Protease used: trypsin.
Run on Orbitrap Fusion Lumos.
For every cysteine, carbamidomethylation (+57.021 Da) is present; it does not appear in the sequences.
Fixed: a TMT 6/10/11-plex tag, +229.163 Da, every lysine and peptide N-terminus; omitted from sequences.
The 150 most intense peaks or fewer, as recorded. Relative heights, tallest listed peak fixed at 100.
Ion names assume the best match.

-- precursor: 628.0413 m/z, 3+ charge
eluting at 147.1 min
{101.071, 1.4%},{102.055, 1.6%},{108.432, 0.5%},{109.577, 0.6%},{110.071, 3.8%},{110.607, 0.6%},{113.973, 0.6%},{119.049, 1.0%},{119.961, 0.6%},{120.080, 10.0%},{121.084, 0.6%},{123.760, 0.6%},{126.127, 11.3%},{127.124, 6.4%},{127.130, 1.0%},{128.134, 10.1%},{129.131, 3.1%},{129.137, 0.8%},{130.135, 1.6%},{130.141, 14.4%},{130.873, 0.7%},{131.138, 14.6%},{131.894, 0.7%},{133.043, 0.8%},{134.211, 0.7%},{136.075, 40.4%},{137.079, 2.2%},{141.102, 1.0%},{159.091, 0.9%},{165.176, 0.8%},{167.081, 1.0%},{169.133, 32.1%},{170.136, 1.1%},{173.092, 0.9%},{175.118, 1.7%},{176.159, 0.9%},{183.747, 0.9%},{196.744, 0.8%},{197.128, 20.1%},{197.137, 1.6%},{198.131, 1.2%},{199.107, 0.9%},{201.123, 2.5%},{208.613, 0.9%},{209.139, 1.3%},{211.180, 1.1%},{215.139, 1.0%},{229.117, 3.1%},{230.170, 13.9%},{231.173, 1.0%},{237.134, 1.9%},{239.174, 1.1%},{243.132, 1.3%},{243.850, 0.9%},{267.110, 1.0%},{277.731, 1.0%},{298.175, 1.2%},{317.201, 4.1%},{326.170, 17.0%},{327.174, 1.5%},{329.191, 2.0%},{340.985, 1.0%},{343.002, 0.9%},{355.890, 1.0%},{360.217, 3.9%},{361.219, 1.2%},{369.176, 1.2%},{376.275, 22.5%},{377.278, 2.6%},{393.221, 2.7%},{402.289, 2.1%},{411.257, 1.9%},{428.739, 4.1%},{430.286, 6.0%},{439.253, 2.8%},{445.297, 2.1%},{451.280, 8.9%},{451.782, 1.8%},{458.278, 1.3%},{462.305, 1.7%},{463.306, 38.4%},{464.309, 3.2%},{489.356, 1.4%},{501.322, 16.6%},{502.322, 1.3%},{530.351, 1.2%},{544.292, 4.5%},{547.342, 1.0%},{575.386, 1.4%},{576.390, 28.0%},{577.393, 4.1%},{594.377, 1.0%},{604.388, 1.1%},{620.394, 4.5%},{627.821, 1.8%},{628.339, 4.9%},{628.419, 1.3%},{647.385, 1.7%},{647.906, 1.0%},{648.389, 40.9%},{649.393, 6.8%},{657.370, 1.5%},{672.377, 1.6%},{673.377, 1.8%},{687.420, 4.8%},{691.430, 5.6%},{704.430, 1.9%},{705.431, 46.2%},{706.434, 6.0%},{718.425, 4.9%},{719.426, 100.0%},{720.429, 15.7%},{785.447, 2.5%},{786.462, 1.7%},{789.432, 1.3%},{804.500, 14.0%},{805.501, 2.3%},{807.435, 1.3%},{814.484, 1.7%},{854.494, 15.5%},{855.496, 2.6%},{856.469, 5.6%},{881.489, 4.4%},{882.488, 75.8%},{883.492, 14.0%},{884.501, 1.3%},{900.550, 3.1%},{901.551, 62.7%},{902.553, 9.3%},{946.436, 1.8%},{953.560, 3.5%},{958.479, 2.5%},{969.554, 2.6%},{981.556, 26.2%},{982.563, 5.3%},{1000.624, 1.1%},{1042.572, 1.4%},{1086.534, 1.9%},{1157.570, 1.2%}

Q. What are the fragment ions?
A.
m/z 719.426: b5
m/z 882.488: b6
m/z 901.551: y6
m/z 705.431: y4
m/z 648.389: b4
m/z 136.075: imm(Y)
m/z 463.306: y2
m/z 169.133: internal VP-CO
m/z 576.390: y3
m/z 981.556: b7
m/z 376.275: y1
m/z 197.128: internal VP
m/z 326.170: internal PVE
m/z 501.322: b3
m/z 720.429: b5 iso1
m/z 854.494: a6
m/z 131.138: reporter ion
m/z 130.141: reporter ion
m/z 883.492: b6 iso1
m/z 804.500: y5
m/z 230.170: intact tag
m/z 126.127: reporter ion
m/z 128.134: reporter ion
m/z 120.080: imm(F)
m/z 902.553: y6 iso1
m/z 451.280: y6(2+)
m/z 649.393: b4 iso1
m/z 127.124: reporter ion
m/z 430.286: b2
m/z 706.434: y4 iso1
m/z 691.430: a5
m/z 982.563: b7 iso1
m/z 687.420: y4-H2O
m/z 620.394: a4
m/z 577.393: y3 iso1
m/z 317.201: b1
m/z 953.560: a7
m/z 464.309: y2 iso1
m/z 129.131: reporter ion
m/z 229.117: internal VE
m/z 439.253: internal PVEL
m/z 855.496: a6 iso1
m/z 377.278: y1 iso1
m/z 201.123: internal LS
m/z 805.501: y5 iso1
m/z 137.079: imm(Y) iso1
m/z 402.289: a2
m/z 445.297: y2-H2O
m/z 451.782: y6(2+) iso1
m/z 130.135: reporter ion
m/z 102.055: imm(E)
m/z 327.174: internal PVE iso1
m/z 502.322: b3 iso1
m/z 884.501: b6 iso2
m/z 243.132: internal EL
m/z 198.131: internal VP iso1
m/z 1000.624: y7
m/z 170.136: internal VP-CO iso1
m/z 127.130: reporter ion
m/z 215.139: internal EL-CO
m/z 231.173: intact tag iso1
m/z 129.137: reporter ion
m/z 121.084: imm(F) iso1

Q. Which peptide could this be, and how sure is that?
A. SLAFAYVPVELSK
Probability correct: 0.99

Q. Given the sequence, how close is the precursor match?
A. Using the theoretical m/z of 628.0412, one obtains an error of +0.2 ppm.

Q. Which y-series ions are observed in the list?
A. y1, y2, y3, y4, y5, y6 and y7.